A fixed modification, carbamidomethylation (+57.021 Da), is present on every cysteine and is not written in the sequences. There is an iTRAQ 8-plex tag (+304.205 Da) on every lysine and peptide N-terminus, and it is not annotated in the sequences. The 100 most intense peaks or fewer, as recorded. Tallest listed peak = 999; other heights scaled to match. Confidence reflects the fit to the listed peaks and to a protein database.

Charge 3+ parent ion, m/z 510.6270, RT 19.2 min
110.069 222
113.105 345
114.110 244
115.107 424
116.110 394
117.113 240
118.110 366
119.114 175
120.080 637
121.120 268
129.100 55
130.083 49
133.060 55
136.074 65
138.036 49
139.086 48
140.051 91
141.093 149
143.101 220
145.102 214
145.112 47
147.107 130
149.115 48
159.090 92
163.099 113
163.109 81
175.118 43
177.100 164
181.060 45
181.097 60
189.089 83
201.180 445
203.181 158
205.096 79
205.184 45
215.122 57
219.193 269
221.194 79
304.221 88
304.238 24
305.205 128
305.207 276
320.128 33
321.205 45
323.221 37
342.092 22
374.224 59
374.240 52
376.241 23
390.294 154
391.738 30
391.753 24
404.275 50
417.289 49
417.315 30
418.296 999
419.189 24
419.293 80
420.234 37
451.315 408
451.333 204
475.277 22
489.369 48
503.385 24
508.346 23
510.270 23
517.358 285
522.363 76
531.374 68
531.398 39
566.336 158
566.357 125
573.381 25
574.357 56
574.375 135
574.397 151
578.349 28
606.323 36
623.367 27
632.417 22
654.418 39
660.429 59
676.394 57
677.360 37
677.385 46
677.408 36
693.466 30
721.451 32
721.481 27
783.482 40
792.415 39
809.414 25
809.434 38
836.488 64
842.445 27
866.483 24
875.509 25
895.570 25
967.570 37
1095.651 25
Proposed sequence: IVGFDQDK
Certainty: firm
Also possible: nothing close
Elemental formula: C55[13C]14H112N16[15N]2O20; Mass error: -7.8 ppm; Explained intensity: 44%; Backbone bonds with an ion: 7 of 7; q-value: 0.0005; Order not fixed by the main ion series: none
Interpreted peaks: 451.315 y1 | 566.336 y2 | 809.434 y4 | 418.296 b1 | 517.358 b2 | 574.397 b3 | 721.451 b4 | 836.488 b5 | 676.394 y3-H2O | 677.385 y3-NH3 | 792.415 y4-NH3 | 390.294 a1 | 489.369 a2 | 419.189 internal-VGFD | 113.105 tag reporter | 114.110 tag reporter | 115.107 tag reporter | 116.110 tag reporter | 117.113 tag reporter | 118.110 tag reporter | 119.114 tag reporter | 121.120 tag reporter

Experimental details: Species: Arachis hypogaea. Sample details: run type: fraction series; material: shell; extract: high-pH reversed-phase peptide fraction; itraq channels: mixed treatment conditions. Protein cleavage by trypsin. The instrument in this experiment was TripleTOF 5600.